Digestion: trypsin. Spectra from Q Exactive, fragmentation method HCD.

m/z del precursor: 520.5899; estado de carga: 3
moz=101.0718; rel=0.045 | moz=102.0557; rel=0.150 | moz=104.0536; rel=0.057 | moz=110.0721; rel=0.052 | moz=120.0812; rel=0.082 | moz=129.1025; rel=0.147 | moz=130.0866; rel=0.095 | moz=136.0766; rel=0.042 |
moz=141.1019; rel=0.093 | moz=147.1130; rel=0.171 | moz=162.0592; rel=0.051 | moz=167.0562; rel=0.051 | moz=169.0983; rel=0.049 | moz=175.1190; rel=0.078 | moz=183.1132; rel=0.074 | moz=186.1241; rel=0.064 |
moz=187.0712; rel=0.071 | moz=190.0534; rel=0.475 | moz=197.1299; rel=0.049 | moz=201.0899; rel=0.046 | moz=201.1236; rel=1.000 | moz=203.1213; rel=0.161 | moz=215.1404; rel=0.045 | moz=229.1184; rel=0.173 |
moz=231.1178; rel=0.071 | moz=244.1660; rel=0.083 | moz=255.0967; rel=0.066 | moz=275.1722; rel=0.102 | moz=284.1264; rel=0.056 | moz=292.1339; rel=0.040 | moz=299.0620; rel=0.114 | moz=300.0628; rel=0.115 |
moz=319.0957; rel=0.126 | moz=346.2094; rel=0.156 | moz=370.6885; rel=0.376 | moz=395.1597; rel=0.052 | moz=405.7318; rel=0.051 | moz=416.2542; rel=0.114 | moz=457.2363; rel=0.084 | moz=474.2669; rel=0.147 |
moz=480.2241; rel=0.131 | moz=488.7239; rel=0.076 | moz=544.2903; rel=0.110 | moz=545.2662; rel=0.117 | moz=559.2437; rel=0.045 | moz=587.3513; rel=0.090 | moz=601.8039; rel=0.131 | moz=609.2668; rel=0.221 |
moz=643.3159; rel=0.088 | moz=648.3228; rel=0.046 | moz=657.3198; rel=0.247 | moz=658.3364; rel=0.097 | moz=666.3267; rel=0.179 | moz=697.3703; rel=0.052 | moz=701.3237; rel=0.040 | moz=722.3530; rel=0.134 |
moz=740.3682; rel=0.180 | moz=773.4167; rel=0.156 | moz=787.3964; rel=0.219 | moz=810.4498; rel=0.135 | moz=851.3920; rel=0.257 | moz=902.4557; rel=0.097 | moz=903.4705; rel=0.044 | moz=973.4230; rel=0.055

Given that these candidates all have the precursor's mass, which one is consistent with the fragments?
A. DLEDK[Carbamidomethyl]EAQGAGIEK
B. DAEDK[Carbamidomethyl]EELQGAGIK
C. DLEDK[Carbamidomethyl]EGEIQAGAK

C. The matched b and y ions number 7 for A, 2 for B and 11 for C.

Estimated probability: 85%
Explained peaks: Imm-Q at 101.0718; Imm-E at 102.0557; y1-H2O+ at 129.1025; y1-NH3+ at 130.0866; y1+ at 147.1130; a2+ at 201.1236; b2+ at 229.1184; y3+ at 275.1722; y4+ at 346.2094; y5-NH3+ at 457.2363; y5+ at 474.2669; y10++ at 544.2903; y6+ at 587.3513; y11++ at 601.8039; y12-H2O++ at 657.3198; y12++ at 666.3267; y8+ at 773.4167; y9+ at 902.4557